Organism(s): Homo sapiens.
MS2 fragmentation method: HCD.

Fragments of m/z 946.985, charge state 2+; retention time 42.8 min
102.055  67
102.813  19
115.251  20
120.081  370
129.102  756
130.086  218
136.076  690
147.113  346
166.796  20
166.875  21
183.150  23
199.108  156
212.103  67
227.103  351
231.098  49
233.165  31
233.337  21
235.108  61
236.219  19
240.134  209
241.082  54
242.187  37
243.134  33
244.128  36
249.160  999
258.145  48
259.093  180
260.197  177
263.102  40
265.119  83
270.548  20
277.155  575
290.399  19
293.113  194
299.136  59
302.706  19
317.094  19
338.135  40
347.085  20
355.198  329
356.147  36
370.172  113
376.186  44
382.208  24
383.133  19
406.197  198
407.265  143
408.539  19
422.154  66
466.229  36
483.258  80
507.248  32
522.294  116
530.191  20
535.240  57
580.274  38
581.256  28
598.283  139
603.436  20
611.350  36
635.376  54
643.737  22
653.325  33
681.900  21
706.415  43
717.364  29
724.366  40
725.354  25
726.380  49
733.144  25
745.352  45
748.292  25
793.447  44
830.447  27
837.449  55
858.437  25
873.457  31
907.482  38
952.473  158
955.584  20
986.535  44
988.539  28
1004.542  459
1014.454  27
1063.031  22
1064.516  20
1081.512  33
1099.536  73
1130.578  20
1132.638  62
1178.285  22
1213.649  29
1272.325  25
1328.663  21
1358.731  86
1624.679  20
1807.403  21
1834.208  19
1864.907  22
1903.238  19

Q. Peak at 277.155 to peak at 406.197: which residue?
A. Taking the difference yields 129.042, in agreement with glutamate (E), residue mass 129.043.

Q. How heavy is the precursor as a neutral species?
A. 1891.955 Da, i.e. (m/z − 1.00728) × 2.

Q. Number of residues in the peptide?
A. Residue count: 16.

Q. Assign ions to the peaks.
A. y1 +K 147.113; y2 +L 260.197; y3 +F 407.265; y4 +D 522.294; y5 +L 635.376; y6 +A 706.415; y7 +S 793.447; y8 +N 907.482; y9 +P 1004.542; y10 +K 1132.638; y12 +PE 1358.731; b2 +LY 277.155; b3 +E 406.197; b4 +E 535.240; y1-H2O 129.102; y1-NH3 130.086; y2-H2O 242.187; y9-H2O 986.535; a2 249.160; a4 507.248; int. EP-CO 199.108; int. PN 212.103; int. EP 227.103; int. EE-CO 231.098; int. DF-CO 235.108; int. EK-H2O 240.134; int. EE-H2O 241.082; int. EK 258.145; int. EE 259.093; int. DF 263.102; int. YE-CO 265.119; int. YE 293.113; int. PNS 299.136; int. EEP-H2O 338.135; int. PEK 355.198; int. EEP 356.147; int. PNSA 370.172; int. LDF 376.186; int. YEE 422.154; int. PNSAL 483.258; int. PNSALD 598.283; int. PEKPNS 653.325; E immonium 102.055; F immonium 120.081; Y immonium 136.076

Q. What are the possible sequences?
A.
1. LYEEPEKPNSALDFLK (0.99)

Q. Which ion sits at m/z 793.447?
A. That's y7 at m/z 793.447, in other words the last 7 residues (SALDFLK), charge 1+.